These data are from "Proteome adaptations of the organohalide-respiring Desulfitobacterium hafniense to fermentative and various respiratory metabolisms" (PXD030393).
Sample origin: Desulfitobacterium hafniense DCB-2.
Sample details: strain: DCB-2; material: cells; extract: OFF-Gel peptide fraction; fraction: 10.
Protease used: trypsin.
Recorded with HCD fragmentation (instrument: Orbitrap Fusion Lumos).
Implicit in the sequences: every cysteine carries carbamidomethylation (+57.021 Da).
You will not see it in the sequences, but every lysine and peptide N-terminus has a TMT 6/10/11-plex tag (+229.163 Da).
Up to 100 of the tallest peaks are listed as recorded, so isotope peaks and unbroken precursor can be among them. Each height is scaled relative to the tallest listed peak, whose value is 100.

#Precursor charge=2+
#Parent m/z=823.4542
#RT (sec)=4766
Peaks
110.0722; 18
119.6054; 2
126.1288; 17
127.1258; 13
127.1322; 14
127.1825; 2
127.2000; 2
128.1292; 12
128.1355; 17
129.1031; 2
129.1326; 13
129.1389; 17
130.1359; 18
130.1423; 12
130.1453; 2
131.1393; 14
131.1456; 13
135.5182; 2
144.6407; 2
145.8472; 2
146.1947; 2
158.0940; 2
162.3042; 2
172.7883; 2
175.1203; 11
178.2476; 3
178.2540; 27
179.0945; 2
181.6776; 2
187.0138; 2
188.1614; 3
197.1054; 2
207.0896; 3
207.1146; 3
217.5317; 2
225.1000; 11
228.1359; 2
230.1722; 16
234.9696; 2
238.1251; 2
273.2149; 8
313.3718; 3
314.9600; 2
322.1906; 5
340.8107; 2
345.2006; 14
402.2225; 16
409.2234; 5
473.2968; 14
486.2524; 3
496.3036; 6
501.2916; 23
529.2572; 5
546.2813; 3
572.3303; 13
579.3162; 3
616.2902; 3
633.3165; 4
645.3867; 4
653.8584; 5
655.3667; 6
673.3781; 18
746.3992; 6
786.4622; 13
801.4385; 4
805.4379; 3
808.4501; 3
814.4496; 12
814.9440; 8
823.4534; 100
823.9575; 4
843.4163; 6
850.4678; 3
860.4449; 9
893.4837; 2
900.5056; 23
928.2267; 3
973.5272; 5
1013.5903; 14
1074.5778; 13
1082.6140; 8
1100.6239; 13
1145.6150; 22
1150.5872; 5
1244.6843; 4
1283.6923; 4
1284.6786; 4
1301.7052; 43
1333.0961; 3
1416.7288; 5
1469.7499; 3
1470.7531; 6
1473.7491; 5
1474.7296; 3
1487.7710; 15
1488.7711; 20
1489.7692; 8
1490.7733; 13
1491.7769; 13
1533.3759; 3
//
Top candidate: DGVATLNLSHSFR, almost certain
Mods: only the fixed ones | Formula: C69[13C]4H117N20[15N]O22 | Calculated monoisotopic mass: 1644.8787 Da | Mass error: +9.2 ppm | Explained intensity: 76% | Bond coverage: 12 of 12 | Taxon: Desulfitobacterium hafniense | Precursor neutral mass: 1644.894 Da | Residues whose order the peaks leave open: none
Annotation: 175.1203 y1+; 322.1906 y2+; 409.2234 y3+; 546.2813 y4+; 633.3165 y5+; 746.3992 y6+; 860.4449 y7+; 973.5272 y8+; 1074.5778 y9+; 1145.6150 y10+; 1244.6843 y11+; 1301.7052 y12+; 345.2006 b1+; 402.2225 b2+; 501.2916 b3+; 572.3303 b4+; 673.3781 b5+; 786.4622 b6+; 900.5056 b7+; 1013.5903 b8+; 1100.6239 b9+; 158.0940 y1-NH3+; 529.2572 y4-NH3+; 616.2902 y5-NH3+; 843.4163 y7-NH3+; 1283.6923 y12-H2O+; 1284.6786 y12-NH3+; 655.3667 b5-H2O+; 1082.6140 b9-H2O+; 653.8584 b11-H2O++; 473.2968 a3+; 645.3867 a5+; 814.4496 precursor-H2O++; 823.4534 precursor++; 197.1054 internal SH-CO; 207.0896 internal SH-H2O; 225.1000 internal SH; 228.1359 internal LN; 110.0722 imm H; 230.1722 whole tag; 126.1288 reporter ion; 127.1258 reporter ion; 127.1322 reporter ion; 128.1292 reporter ion; 128.1355 reporter ion; 129.1326 reporter ion; 129.1389 reporter ion; 130.1359 reporter ion; 130.1423 reporter ion; 130.1453 reporter ion; 131.1393 reporter ion; 131.1456 reporter ion; 814.9440 precursor-H2O++ iso1; 823.9575 precursor++ iso1